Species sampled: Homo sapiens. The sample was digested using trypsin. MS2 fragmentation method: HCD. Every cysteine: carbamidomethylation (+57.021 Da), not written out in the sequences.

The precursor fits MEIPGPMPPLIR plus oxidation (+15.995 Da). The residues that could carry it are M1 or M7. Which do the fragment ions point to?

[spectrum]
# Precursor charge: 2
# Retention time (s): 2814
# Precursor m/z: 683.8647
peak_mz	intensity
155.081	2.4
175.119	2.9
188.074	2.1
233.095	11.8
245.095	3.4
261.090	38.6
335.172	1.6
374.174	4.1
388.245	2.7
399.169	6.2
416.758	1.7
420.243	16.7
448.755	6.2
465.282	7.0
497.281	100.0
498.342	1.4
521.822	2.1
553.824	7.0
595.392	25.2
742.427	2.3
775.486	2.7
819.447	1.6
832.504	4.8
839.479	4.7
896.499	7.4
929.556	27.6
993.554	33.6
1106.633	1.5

b2 at 261.090, y9^2 at 497.281 and y9 at 993.554 will fit M7 but will not fit M1. So it is M7: MEIPGPM[Oxidation]PPLIR.

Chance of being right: 0.99
What each peak is: y9^2 (497.28) | b2 (261.09) | y9 (993.55) | y9-CH4SO (929.56) | y5 (595.39) | y7^2 (420.24) | a2 (233.10) | y8 (896.50) | y9-CH4SO^2 (465.28) | y10^2 (553.82) | int. PGPM[Oxidation] (399.17) | y8^2 (448.76) | y8-CH4SO (832.50) | y7 (839.48) | b3 (374.17) | int. PM[Oxidation] (245.10) | y1 (175.12) | y7-CH4SO^2 (388.25) | y7-CH4SO (775.49) | int. PG (155.08) | y6 (742.43) | y10-CH4SO^2 (521.82) | y8-CH4SO^2 (416.76) | y10 (1106.63) | y4 (498.34)